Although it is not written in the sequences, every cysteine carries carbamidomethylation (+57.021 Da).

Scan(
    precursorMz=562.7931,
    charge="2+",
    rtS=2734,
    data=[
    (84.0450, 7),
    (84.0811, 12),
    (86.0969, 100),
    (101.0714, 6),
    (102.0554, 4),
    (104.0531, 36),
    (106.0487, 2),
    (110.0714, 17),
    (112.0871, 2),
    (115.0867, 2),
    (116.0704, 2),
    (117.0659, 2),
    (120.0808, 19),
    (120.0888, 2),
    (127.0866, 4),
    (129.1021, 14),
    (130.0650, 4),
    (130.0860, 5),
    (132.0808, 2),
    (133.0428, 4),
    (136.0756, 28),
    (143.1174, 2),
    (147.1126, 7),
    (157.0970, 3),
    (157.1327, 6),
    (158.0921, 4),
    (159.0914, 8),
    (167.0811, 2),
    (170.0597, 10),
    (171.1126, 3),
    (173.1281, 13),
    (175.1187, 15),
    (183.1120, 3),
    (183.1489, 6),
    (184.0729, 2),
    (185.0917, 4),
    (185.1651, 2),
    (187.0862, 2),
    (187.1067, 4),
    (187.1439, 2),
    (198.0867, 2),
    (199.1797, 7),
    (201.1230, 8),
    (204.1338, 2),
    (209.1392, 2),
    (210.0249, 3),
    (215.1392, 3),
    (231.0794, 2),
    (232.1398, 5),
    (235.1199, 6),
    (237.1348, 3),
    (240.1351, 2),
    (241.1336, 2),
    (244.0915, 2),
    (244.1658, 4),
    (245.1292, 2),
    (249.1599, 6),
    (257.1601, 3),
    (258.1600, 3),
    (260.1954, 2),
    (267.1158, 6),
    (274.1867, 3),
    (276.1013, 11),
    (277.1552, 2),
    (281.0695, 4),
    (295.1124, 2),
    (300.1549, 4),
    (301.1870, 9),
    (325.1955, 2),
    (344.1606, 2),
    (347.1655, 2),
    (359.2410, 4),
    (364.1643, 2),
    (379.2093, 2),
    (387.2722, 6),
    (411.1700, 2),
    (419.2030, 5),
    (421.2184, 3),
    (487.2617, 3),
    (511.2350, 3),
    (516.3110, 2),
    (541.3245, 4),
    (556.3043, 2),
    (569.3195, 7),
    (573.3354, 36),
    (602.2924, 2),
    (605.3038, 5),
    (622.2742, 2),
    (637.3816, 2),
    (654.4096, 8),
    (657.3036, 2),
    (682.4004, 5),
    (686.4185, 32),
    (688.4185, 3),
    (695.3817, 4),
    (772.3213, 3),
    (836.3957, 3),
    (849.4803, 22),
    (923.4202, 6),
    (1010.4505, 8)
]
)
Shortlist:
* SGMYLGELVR, 0.50
* SGMYLGEIVR, 0.50
Leucine and isoleucine cannot be told apart here.
Measured neutral mass: 1123.572 Da
Fragment assignments for the leading candidate: 175.1187 -> y1, 274.1867 -> y2, 387.2722 -> y3, 516.3110 -> y4, 573.3354 -> y5, 686.4185 -> y6, 849.4803 -> y7, 276.1013 -> b3, 158.0921 -> y1-NH3, 257.1601 -> y2-NH3, 556.3043 -> y5-NH3, 117.0659 -> a2, 143.1174 -> internal-LG-CO, 171.1126 -> internal-LG, 249.1599 -> internal-YL-CO, 267.1158 -> internal-MY-CO, 277.1552 -> internal-YL, 295.1124 -> internal-MY, 300.1549 -> internal-LGE, 84.0450 -> E-H2O immonium, 86.0969 -> L/I immonium, 102.0554 -> E immonium, 104.0531 -> M immonium, 112.0871 -> R-NH3 immonium, 136.0756 -> Y immonium

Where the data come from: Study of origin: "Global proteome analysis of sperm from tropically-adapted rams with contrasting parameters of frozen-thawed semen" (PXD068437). The specimen is from Ovis aries. Protease: trypsin. Instrument used: Q Exactive Plus.